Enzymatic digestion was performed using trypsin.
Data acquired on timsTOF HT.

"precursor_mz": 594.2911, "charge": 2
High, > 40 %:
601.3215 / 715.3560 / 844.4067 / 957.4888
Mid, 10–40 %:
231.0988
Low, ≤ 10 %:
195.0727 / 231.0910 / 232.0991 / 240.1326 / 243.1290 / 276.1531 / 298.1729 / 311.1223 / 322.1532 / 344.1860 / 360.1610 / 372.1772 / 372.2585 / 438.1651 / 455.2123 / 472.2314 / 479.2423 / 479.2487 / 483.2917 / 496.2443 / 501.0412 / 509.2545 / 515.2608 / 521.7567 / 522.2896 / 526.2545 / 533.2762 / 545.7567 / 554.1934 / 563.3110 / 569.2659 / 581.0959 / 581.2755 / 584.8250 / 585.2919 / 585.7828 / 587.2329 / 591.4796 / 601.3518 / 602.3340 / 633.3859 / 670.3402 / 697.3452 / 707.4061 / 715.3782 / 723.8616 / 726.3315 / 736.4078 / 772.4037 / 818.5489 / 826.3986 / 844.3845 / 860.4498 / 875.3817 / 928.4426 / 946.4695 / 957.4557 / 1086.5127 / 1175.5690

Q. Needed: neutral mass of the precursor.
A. First m/z − 1.00728, then × 2: 1186.568 Da.

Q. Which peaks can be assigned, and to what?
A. 957.4888 y8, 601.3215 y5, 844.4067 y7, 715.3560 y6, 231.0988 b2, 697.3452 y6-H2O, 585.2919 precursor-H2O++, 1086.5127 y9, 479.2487 y8++, 569.2659 b5-H2O, 585.7828 precursor-NH3++, 826.3986 y7-H2O, 344.1860 b3, 276.1531 y2, 455.2123 b4-H2O, 372.1772 int(EIE)

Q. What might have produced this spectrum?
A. TEIENPDLEK (prob. 0.99)

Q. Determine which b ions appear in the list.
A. b2 and b3.

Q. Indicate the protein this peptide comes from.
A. Chaperone protein HtpG (NEF87_004719, A0ABY6I159), residues 54 to 63.